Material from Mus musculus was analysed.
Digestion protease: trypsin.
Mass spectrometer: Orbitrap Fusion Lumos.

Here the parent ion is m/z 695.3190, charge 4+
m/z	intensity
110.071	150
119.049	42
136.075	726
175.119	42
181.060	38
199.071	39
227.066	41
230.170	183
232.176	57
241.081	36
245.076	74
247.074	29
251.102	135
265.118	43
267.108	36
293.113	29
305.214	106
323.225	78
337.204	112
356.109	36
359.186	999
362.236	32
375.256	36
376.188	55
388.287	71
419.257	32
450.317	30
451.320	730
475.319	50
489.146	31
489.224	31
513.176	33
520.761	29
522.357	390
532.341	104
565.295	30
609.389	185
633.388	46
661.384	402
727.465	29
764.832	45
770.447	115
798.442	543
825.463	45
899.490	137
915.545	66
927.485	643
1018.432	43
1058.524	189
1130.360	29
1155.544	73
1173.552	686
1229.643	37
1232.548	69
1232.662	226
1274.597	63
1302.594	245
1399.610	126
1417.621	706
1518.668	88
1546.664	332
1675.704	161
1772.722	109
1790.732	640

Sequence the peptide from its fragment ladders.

From precursor m/z 695.3190 and charge 4+, the neutral mass comes to 2777.247 Da.

y ions read from the C-terminal end; the starting point is water plus a proton (19.018):
y1 451.320: +432.302 = K(+304.21)
y2 522.357: +71.037 = A
y3 609.389: +87.032 = S
y5 825.463: +216.074 = possibly D + T, or E + S (order not shown)
Delta (MH+ - last y): 1952.79 = residues not identified by this step

In the b series, reading runs from the N-terminus and begins at a proton (1.007):
b1 362.236: +361.229 = G with the terminal +304.21
b2 475.319: +113.083 = L/I
b3 532.341: +57.022 = G
b4 661.384: +129.043 = E
b5 798.442: +137.058 = H
b6 927.485: +129.043 = E
b7 1058.524: +131.039 = M
b8 1173.552: +115.028 = D
b9 1302.594: +129.042 = E
b10 1417.621: +115.027 = D
b11 1546.664: +129.043 = E
b12 1675.704: +129.040 = E
b13 1790.732: +115.028 = D

b 1790.732 plus y 825.463 differs from the neutral mass plus two protons by 163.07 = Y

So far the sequence reads (tmtpro)-GLGEHEMDEDEEDY(216.074 Da)SAK(tmtpro), with masses in place of the unread parts. I and L are not distinguished.

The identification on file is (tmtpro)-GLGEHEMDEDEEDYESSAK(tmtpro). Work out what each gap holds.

The gap of 216.074 is ES, calculated 216.075.
Its calculated mass is 2777.247 Da, and the precursor gives 2777.247.

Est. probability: 0.99
Interpreted peaks: imm H at 110.071 | imm Y at 136.075 | internal-DE-H2O at 227.066 | internal-DE at 245.076 | internal-MD at 247.074 | internal-YE-CO at 265.118 | internal-EH at 267.108 | internal-YE at 293.113 | tag ion at 305.214 | b1 at 362.236 | y1 at 451.320 | b2 at 475.319 | internal-DEDE at 489.146 | internal-HEMD at 513.176 | b7-H2O++ at 520.761 | y2 at 522.357 | b3 at 532.341 | y3 at 609.389 | a4 at 633.388 | b4 at 661.384 | b11-H2O++ at 764.832 | a5 at 770.447 | b5 at 798.442 | y5 at 825.463 | a6 at 899.490 | b6 at 927.485 | b7 at 1058.524 | b8-H2O at 1155.544 | b8 at 1173.552 | a9 at 1274.597 | b9 at 1302.594 | b10-H2O at 1399.610 | b10 at 1417.621 | a11 at 1518.668 | b11 at 1546.664 | b12 at 1675.704 | b13-H2O at 1772.722 | b13 at 1790.732